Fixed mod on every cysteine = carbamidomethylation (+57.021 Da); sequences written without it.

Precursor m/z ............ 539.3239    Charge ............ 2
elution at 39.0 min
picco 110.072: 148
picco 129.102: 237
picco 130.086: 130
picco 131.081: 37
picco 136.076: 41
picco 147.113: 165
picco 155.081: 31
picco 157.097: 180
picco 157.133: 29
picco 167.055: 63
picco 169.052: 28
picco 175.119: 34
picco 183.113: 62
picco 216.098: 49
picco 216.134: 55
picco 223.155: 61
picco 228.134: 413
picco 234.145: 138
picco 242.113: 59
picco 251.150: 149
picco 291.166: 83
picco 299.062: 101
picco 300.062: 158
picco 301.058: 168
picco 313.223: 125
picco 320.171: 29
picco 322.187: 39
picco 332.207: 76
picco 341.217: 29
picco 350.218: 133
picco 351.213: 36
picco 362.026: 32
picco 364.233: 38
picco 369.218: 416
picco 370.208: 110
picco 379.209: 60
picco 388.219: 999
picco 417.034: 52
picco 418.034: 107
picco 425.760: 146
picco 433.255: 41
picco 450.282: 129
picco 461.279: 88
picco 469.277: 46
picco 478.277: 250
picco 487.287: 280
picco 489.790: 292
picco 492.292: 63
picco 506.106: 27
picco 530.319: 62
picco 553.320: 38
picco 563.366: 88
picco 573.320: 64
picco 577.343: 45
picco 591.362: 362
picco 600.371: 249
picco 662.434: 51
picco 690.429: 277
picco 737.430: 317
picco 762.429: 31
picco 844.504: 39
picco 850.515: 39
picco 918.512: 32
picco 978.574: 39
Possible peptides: {"VGALHIVPGSK": 0.99}
Modifications: none | Theoretical neutral mass: 1076.6342 Da | Backbone bonds with an ion: 10 of 10 | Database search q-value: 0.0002 | Protein: Aspartate aminotransferase (A0A0F7SKG2)
Ions assigned:
y1 147.113
y2 234.145
y3 291.166
y4 388.219
y5 487.287
y6 600.371
y7 737.430
y7++ 369.218
y8 850.515
y8++ 425.760
y9++ 461.279
y10 978.574
y10++ 489.790
b2 157.097
b3 228.134
b4 341.217
b5 478.277
b6 591.362
b7 690.429
b9 844.504
y1-NH3 130.086
y2-H2O 216.134
y4-H2O 370.208
y5-H2O 469.277
a2 129.102
a4 313.223
a5 450.282
a6 563.366
a7 662.434
precursor-H2O++ 530.319
internal PG 155.081
internal LH-CO 223.155
internal PGS 242.113
internal LH 251.150
internal ALH 322.187
internal HIV 350.218
internal LHI 364.233
internal GALH 379.209
imm. H 110.072

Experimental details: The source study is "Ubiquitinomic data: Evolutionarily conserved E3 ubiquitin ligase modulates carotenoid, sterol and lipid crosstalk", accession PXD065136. organism=Phaffia rhodozyma. Sample conditions: strain: CBS 6938; material: cells; time: 12 h culture; extract: K-ε-GG ubiquitin remnant peptide enrichment. The peptides result from digestion with trypsin. Fragment spectra were generated by HCD and measured on Q Exactive HF-X.